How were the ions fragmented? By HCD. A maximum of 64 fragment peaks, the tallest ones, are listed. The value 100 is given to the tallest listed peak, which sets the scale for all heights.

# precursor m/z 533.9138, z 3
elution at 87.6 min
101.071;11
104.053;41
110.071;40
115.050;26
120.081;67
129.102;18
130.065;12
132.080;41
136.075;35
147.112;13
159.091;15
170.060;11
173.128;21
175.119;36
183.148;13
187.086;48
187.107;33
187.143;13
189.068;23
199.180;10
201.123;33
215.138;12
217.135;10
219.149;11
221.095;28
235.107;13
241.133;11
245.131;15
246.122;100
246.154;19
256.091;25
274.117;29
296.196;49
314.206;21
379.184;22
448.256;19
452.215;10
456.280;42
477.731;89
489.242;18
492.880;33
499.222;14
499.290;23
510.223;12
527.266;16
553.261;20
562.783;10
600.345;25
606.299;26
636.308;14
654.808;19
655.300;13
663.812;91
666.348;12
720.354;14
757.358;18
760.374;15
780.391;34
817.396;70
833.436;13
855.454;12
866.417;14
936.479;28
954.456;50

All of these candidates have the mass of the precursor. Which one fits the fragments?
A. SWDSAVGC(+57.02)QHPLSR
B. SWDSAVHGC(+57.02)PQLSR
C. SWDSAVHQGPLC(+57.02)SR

The answer is SWDSAVHGC(+57.02)PQLSR, option B. In terms of matched b and y ions, the counts are 8 for A, 11 for B and 9 for C.

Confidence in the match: 99%
Peak assignments: imm Q at 101.071 | imm H at 110.071 | imm W at 159.091 | y1 at 175.119 | a2 at 246.122 | b2 at 274.117 | y8^2 at 477.731 | y9^2 at 527.266 | y10^2 at 562.783 | y5 at 600.345 | y11^2 at 606.299 | y12-H2O^2 at 654.808 | y12-NH3^2 at 655.300 | y12^2 at 663.812 | y6 at 760.374 | y7 at 817.396 | y8 at 954.456